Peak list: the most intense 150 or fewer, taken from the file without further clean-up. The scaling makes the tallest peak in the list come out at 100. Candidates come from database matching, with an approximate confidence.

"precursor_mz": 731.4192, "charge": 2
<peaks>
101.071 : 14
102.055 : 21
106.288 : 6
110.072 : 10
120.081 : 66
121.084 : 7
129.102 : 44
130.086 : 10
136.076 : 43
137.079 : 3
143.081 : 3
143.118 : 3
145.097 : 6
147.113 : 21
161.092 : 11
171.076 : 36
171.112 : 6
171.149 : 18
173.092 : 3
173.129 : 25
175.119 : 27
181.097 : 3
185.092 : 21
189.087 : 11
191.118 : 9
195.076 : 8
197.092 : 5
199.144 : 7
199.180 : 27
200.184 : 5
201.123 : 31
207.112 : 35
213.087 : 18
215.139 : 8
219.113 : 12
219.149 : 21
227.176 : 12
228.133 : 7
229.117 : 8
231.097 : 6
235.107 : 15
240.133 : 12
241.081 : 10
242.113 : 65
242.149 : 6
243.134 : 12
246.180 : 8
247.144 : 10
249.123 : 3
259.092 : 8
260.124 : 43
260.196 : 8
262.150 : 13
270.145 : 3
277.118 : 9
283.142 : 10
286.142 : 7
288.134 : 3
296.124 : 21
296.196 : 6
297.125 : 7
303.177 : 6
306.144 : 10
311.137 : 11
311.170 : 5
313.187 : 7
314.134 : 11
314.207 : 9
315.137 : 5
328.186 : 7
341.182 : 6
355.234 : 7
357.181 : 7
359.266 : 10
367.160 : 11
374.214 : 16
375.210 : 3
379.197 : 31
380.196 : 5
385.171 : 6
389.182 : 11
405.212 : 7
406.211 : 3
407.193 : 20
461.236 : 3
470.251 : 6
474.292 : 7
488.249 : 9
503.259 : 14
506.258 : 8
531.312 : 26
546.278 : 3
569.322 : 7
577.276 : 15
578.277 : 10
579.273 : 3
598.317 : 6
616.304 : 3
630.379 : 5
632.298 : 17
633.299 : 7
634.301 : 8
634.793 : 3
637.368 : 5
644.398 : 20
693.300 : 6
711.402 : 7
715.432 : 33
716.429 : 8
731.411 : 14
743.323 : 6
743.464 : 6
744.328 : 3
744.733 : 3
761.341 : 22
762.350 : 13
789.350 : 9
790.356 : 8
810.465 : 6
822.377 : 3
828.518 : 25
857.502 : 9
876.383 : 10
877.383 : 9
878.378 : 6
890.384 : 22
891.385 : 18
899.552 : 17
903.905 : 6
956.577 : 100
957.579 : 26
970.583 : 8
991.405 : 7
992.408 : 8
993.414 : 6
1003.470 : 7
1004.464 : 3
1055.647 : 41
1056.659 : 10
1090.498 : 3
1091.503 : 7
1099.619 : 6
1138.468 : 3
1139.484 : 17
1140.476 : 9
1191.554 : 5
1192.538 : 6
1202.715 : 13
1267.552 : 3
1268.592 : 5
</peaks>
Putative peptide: TSAFVGAIAIGDLVK
Estimated confidence: high
Competing matches: none
Theoretical neutral mass: 1460.8239 Da | Intensity explained: 43% | Bond coverage: 13 of 14 | Precursor neutral mass: 1460.824 Da | Order not shown by the fragments: T1-S2
Peaks accounted for: {"120.081": "immonium F", "121.084": "immonium F isotope", "129.102": "y1-H2O", "130.086": "y1-NH3", "147.113": "y1", "161.092": "a2", "171.076": "b2-H2O", "189.087": "b2", "228.133": "int(VGA)", "242.113": "b3-H2O", "242.149": "int(GAI)", "246.180": "y2", "260.124": "b3", "286.142": "int(IGD)", "288.134": "int(SAF-H2O)", "306.144": "int(SAF)", "313.187": "int(GAIA)", "328.186": "int(DLV)", "355.234": "int(IAIG)", "359.266": "y3", "379.197": "a4", "389.182": "b4-H2O", "405.212": "int(SAFV)", "406.211": "int(SAFV) isotope", "407.193": "b4", "474.292": "y4", "488.249": "b5-H2O", "506.258": "b5", "531.312": "y5", "616.304": "b7-H2O", "644.398": "y6", "715.432": "y7", "716.429": "y7 isotope", "828.518": "y8", "899.552": "y9", "956.577": "y10", "957.579": "y10 isotope", "1055.647": "y11", "1056.659": "y11 isotope", "1202.715": "y12"}

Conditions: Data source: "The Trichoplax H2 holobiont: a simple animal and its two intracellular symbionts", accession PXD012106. The biological source of the sample is Trichoplax sp. H2. FASP digestion of pooled Trichoplax (10 or 30 animals), 0.8-3 ug peptide, nanoLC 75 cm C18 column with 460 min gradient, Q Exactive Plus. Recorded for this sample: material: whole animals. Protease for the digest: trypsin. The method of fragmentation was HCD.